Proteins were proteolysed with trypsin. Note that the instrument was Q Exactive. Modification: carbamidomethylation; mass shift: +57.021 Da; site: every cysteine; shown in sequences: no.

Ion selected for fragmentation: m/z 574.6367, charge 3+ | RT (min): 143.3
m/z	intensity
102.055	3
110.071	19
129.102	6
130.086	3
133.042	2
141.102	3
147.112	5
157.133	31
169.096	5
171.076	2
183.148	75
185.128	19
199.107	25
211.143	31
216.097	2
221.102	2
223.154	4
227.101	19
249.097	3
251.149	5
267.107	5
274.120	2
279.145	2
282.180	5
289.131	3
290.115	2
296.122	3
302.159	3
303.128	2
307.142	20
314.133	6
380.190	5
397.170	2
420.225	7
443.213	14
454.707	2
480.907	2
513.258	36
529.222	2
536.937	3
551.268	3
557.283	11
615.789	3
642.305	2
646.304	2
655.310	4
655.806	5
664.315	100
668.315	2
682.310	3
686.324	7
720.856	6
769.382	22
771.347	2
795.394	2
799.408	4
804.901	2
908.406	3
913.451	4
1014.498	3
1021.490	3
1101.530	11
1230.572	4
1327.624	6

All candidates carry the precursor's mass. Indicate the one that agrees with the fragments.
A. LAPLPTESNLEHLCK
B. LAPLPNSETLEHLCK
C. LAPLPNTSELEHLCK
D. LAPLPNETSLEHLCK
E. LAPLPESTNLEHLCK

(E)

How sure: almost certain
Annotation:
147.112	y1+
307.142	y2+
420.225	y3+
557.283	y4+
279.145	y4++
686.324	y5+
799.408	y6+
913.451	y7+
1014.498	y8+
1101.530	y9+
551.268	y9++
1230.572	y10+
615.789	y10++
1327.624	y11+
664.315	y11++
720.856	y12++
480.907	y12+++
769.382	y13++
513.258	y13+++
804.901	y14++
536.937	y14+++
185.128	b2+
282.180	b3+
129.102	y1-H2O+
130.086	y1-NH3+
289.131	y2-H2O+
290.115	y2-NH3+
668.315	y5-H2O+
655.310	y11-H2O++
655.806	y11-NH3++
157.133	a2+
141.102	internal-AP-CO
169.096	internal-AP
183.148	internal-PL-CO
199.107	internal-PE-CO
211.143	internal-PL
216.097	internal-TN
223.154	internal-HL-CO
227.101	internal-PE
249.097	internal-EH-H2O
251.149	internal-HL
267.107	internal-EH
274.120	internal-LC
296.122	internal-PES-H2O
303.128	internal-STN
314.133	internal-PES
380.190	internal-LEH
529.222	internal-PESTN
642.305	internal-PESTNL
102.055	immonium E
110.071	immonium H
133.042	immonium C(cam)